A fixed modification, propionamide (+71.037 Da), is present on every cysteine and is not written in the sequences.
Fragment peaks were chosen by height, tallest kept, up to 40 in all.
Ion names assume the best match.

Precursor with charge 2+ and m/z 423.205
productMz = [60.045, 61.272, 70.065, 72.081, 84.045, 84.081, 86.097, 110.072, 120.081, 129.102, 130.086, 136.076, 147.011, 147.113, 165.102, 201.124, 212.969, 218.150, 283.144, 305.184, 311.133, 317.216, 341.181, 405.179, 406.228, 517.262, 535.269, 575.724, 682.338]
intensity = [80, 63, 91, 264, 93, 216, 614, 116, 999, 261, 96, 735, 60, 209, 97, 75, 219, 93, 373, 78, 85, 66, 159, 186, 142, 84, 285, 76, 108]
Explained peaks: 147.11 (y1); 218.15 (y2); 305.18 (y3); 406.23 (y4); 535.27 (y5); 682.34 (y6); 311.13 (b2); 129.10 (y1-H2O); 130.09 (y1-NH3); 201.12 (y2-NH3); 517.26 (y5-H2O); 283.14 (a2); 60.05 (Imm-S); 84.05 (Imm-E-H2O); 84.08 (Imm-K-NH3); 120.08 (Imm-F); 136.08 (Imm-Y)
Possible sequences: {"YFETSAK": "99%"}
Intensity explained: 67%
Backbone bonds with an ion: 6 of 6

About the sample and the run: The sample material stems from Bos taurus. Sample details: strain: German Holstein; material: kidney cortex and medulla; medium: total mixed ration, 15% crude protein. Digestion protease: trypsin. The measurements were made on Q Exactive HF.